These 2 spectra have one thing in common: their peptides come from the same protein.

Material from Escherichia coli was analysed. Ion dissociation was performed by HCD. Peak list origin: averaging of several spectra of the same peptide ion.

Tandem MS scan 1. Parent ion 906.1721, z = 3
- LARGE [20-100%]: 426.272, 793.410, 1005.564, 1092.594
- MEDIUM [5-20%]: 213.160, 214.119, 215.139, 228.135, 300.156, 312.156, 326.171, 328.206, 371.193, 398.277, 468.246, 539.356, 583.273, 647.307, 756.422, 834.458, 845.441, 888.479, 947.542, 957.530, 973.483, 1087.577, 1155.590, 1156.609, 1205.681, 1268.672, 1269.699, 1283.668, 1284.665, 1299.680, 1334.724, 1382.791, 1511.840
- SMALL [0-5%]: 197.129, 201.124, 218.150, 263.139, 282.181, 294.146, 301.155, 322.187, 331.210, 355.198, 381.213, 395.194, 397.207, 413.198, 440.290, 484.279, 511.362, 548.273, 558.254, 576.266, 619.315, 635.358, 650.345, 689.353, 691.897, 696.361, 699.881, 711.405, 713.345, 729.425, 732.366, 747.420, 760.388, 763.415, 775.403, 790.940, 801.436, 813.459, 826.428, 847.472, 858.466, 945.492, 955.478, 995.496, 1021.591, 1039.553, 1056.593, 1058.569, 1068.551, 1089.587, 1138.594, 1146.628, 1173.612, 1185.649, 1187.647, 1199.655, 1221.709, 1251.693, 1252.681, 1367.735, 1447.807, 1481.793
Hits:
1) VINVIN(deam)GKTDTLLEISVLPLDSYAK [0.99]
Peak assignments: 197.129 [int(TL-H2O)], 201.124 [y2-NH3], 213.160 [b2], 214.119 [int(NV)], 215.139 [int(TL)], 218.150 [y2], 228.135 [int(IN)], 301.155 [int(N(deam)GK)], 326.171 [int(PLD)], 381.213 [y3], 397.207 [y7++], 398.277 [a4], 413.198 [int(PLDS)], 426.272 [b4], 440.290 [int(INVI)], 468.246 [y4], 511.362 [a5], 539.356 [b5], 576.266 [int(PLDSY)], 583.273 [y5], 635.358 [b12++], 647.307 [int(PLDSYA)], 691.897 [b13++], 696.361 [y6], 711.405 [b7], 747.420 [b14-H2O++], 756.422 [b14++], 775.403 [y7-H2O], 793.410 [y7], 847.472 [b16-H2O++], 888.479 [y8-H2O], 1005.564 [y9], 1089.587 [y20++], 1092.594 [y10], 1205.681 [y11], 1251.693 [b12-H2O], 1252.681 [y23++], 1269.699 [b12], 1334.724 [y12], 1382.791 [b13], 1447.807 [y13], 1511.840 [b14]

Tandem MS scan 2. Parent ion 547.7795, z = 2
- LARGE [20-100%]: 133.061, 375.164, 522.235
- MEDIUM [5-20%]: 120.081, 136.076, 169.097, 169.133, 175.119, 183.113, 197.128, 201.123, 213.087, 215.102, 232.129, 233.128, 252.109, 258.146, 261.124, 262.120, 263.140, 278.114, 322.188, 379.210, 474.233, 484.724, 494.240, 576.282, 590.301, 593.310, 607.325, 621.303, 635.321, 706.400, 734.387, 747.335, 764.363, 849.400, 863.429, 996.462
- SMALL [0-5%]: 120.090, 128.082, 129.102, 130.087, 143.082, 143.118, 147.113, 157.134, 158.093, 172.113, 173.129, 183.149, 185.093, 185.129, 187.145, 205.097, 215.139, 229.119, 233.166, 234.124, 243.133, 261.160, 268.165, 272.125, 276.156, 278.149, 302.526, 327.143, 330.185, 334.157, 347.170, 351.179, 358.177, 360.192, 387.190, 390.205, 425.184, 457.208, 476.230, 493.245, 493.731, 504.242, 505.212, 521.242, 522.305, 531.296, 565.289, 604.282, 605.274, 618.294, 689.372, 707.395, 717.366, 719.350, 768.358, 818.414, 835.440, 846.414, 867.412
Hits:
1) VPYNFLEVN [0.99]
Peak assignments: 120.081 [imm. F], 133.061 [y1], 136.076 [imm. Y], 169.133 [a2], 197.128 [b2], 215.102 [y2-NH3], 232.129 [y2], 360.192 [b3], 375.164 [int(PYN)], 390.205 [int(FLE)], 425.184 [int(YNF)], 457.208 [b4-NH3], 474.233 [b4], 504.242 [int(NFLE)], 522.235 [int(PYNF)], 593.310 [a5], 604.282 [b5-NH3], 621.303 [b5], 635.321 [int(PYNFL)], 706.400 [a6], 707.395 [a6 13C], 717.366 [b6-NH3], 734.387 [b6], 764.363 [int(PYNFLE)], 835.440 [a7], 863.429 [b7]

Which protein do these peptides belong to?
Outer membrane protein Slp (slp, P37194).

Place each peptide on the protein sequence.
VINVINGKTDTLLEISVLPLDSYAK (59-83), VPYNFLEVN (129-137).

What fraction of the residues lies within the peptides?
34 of 188 residues covered (18%).